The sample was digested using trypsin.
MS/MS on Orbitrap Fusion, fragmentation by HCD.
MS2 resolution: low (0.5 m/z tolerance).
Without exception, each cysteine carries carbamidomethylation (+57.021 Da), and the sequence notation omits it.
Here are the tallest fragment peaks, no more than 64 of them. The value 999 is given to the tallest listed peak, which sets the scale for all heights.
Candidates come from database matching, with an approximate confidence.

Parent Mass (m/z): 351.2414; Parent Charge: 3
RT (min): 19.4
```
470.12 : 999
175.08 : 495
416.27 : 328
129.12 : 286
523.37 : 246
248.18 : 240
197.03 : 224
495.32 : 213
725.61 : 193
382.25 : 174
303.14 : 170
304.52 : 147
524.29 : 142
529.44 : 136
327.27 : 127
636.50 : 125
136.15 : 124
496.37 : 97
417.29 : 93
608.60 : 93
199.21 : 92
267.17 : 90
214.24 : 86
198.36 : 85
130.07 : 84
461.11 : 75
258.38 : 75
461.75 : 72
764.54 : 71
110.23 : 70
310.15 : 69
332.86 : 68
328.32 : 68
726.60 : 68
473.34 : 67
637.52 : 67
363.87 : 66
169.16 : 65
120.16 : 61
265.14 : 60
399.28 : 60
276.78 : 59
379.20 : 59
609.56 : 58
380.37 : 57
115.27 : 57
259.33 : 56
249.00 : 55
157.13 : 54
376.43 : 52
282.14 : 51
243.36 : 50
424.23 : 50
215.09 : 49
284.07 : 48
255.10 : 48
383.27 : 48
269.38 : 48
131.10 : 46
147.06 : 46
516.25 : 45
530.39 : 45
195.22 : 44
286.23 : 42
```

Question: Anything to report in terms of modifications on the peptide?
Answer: No, none to report.

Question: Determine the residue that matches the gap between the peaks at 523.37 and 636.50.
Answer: Measured gap 113.13 versus residue mass 113.08: a match to leucine or isoleucine (L/I).

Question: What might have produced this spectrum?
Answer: LGRPVLLKR
Estimated probability: 0.99
Could also be: none

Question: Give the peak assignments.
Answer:
  157.13 y1-18
  175.08 y1
  286.23 y2-17
  303.14 y2
  327.27 b3
  399.28 y3-17
  416.27 y3
  417.29 y3 iso1
  424.23 b4
  470.12 y8(2+)
  523.37 b5
  529.44 y4
  530.39 y4 iso1
  636.50 b6
  637.52 b6 iso1
  725.61 y6
  726.60 y6 iso1

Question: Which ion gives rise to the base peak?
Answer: You are looking at y8(2+) at m/z 470.12, which corresponds to the last 8 residues (GRPVLLKR), charge 2+.

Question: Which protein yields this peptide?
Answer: L-threonine dehydratase (ilvA, A0A2N9AQA7), residues 72 to 80.